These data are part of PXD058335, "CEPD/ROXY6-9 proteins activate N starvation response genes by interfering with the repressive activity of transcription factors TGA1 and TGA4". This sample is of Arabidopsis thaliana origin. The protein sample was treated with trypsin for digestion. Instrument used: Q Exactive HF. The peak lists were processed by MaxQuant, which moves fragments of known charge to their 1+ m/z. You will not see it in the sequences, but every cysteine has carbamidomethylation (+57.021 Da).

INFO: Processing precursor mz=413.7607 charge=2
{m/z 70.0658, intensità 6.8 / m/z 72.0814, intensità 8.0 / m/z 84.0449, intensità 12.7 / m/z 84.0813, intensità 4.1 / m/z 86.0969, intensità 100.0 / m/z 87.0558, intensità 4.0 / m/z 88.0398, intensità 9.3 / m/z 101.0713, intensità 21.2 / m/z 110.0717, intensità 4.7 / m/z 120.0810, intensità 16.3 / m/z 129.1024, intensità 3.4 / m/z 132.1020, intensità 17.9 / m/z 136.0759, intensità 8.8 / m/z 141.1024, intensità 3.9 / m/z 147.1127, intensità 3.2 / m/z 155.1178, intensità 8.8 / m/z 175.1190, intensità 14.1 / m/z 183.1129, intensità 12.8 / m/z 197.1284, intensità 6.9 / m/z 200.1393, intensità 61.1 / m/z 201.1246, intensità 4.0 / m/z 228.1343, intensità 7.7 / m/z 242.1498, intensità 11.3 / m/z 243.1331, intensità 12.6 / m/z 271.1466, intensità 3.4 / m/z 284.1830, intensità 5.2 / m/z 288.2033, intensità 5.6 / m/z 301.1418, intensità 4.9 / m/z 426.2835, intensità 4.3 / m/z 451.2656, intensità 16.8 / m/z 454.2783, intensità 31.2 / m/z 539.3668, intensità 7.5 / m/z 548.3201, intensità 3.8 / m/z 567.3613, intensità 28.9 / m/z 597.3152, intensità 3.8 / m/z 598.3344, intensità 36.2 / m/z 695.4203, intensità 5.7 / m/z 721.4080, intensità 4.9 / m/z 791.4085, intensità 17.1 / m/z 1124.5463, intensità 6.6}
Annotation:
mz,ion
132.1020,y1 +L
454.2783,b4
567.3613,b5 +L
284.1830,b5²⁺
695.4203,b6 +Q
242.1498,y2-H2O
243.1331,y2-NH3
426.2835,a4
539.3668,a5
70.0658,Imm-P
84.0449,Imm-Q-NH3
86.0969,Imm-L/I
101.0713,Imm-Q
Candidate sequences: {"RPSLLQL": 0.70}
Precursor neutral mass: 825.507 Da